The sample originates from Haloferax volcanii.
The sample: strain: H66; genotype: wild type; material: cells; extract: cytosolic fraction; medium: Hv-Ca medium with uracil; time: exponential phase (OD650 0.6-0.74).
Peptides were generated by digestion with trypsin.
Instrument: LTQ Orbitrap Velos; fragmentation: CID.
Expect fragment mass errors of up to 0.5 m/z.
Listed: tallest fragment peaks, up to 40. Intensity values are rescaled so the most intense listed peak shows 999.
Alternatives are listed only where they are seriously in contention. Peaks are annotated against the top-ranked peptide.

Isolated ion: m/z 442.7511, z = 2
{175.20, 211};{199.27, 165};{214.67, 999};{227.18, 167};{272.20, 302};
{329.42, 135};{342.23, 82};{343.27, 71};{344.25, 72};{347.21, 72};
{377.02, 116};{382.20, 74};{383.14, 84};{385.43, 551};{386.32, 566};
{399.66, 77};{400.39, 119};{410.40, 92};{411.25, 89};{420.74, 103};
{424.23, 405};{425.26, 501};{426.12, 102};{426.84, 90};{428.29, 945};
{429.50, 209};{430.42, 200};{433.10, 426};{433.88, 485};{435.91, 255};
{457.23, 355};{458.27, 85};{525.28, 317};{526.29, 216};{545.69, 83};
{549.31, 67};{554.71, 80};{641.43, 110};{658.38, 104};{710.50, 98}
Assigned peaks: 175.20 [y1] | 199.27 [a2] | 227.18 [b2] | 272.20 [y4++] | 342.23 [b3] | 386.32 [y6++] | 428.29 [y3] | 433.88 [p-H2O++] | 457.23 [b4] | 458.27 [b4 13C] | 658.38 [y5] | 710.50 [b6]
First choice: LLDDPRR
Estimated probability: 99%
Modifications: none
Chemical formula: C37H65N13O12
Calculated monoisotopic mass: 883.4876 Da
Mass error: +0.1 ppm
Measured neutral mass: 883.488 Da
Order not fixed by the main ion series: P5-R6